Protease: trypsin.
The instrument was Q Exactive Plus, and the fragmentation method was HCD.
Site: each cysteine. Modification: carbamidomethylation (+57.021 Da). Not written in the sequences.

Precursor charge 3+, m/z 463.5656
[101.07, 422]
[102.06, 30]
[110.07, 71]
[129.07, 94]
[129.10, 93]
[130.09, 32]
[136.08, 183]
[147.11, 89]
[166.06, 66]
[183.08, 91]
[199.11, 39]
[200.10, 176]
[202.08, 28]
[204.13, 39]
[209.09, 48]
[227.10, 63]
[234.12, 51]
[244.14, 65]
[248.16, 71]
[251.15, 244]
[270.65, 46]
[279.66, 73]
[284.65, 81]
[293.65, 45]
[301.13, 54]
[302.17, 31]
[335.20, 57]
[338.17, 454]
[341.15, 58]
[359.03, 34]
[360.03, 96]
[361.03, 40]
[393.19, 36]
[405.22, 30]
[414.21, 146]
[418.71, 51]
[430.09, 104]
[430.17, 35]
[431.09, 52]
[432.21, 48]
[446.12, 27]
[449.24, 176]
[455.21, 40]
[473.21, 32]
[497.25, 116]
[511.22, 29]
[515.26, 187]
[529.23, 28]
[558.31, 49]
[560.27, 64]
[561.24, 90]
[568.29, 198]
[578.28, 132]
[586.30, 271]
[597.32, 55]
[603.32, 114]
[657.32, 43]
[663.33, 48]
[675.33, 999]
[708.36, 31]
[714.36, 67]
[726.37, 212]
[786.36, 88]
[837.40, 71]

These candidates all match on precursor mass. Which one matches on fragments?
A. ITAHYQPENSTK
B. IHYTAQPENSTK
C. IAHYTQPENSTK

IHYTAQPENSTK (B). Count of matched b and y ions: 10 for A, 13 for B and 10 for C.

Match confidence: 0.99
Matched peaks: 147.11 (y1); 248.16 (y2); 335.20 (y3); 449.24 (y4); 578.28 (y5); 675.33 (y6); 338.17 (y6(2+)); 251.15 (b2); 414.21 (b3); 515.26 (b4); 586.30 (b5); 293.65 (b5(2+)); 714.36 (b6); 129.10 (y1-18); 130.09 (y1-17); 432.21 (y4-17); 560.27 (y5-18); 657.32 (y6-18); 786.36 (y7-17); 393.19 (y7-18(2+)); 497.25 (b4-18); 568.29 (b5-18); 284.65 (b5-18(2+)); 558.31 (a5); 199.11 (int(PE-28)); 200.10 (int(AQ)); 202.08 (int(NS)); 209.09 (int(PE-18)); 227.10 (int(PE)); 301.13 (int(HY)); 341.15 (int(PEN)); 473.21 (int(HYTA)); 529.23 (int(PENST)); 101.07 (imm. Q); 102.06 (imm. E); 110.07 (imm. H); 136.08 (imm. Y)